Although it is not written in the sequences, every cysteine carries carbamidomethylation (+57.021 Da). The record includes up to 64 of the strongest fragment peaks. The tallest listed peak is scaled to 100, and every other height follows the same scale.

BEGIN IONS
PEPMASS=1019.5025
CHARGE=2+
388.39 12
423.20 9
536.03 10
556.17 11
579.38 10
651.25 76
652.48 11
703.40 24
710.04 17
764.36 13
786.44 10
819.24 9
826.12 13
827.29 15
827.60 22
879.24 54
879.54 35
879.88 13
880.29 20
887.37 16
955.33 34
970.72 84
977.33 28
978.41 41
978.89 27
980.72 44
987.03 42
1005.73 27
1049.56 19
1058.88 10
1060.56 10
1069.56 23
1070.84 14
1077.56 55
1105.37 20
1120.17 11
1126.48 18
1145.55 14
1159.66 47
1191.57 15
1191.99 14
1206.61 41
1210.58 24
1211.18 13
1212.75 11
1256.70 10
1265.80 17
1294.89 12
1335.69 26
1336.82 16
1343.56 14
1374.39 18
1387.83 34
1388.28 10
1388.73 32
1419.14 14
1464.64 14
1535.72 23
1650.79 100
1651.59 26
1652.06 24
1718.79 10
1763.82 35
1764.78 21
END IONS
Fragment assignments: y3 +LKK 388.39, y6 +EAD 703.40, y9 +VEE 1060.56, y10 +V 1159.66, y12 +LD 1387.83, y15 +SED 1718.79, b5 651.25, b6 +L 764.36, b7 +D 879.24, b8 +V 978.41, b9 +V 1077.56, b10 +E 1206.61, b11 +E 1335.69, b12 +E 1464.64, b13 +A 1535.72, b14 +D 1650.79, b14++ 826.12, b15 +L 1763.82, y11-H2O 1256.70, a9 1049.56, b11 13C 1336.82, b15 13C 1764.78
Top hit: YRSEDLDVVEEEADLKK
Confidence: near certain, 99%
Modifications: none | Chemical formula: C87H140N22O34 | Calculated mass: 2036.9902 Da | Mass error: +0.1 ppm | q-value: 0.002 | Precursor neutral mass: 2036.990 Da | Order not fixed by the main ion series: Y1-R2, S3-D5

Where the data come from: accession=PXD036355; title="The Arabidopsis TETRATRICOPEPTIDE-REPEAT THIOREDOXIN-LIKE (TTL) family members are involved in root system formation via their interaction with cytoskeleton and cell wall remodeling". The sample is from Arabidopsis thaliana. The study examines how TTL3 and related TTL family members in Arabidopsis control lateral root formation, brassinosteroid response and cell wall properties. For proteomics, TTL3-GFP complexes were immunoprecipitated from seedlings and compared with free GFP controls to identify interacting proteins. Conditions of this sample: material: seedlings (2-week-old); extract: anti-GFP immunoprecipitate. The digesting enzyme was trypsin. Measurements were performed with Orbitrap Fusion as the instrument. Fragment tolerance: 0.5 m/z.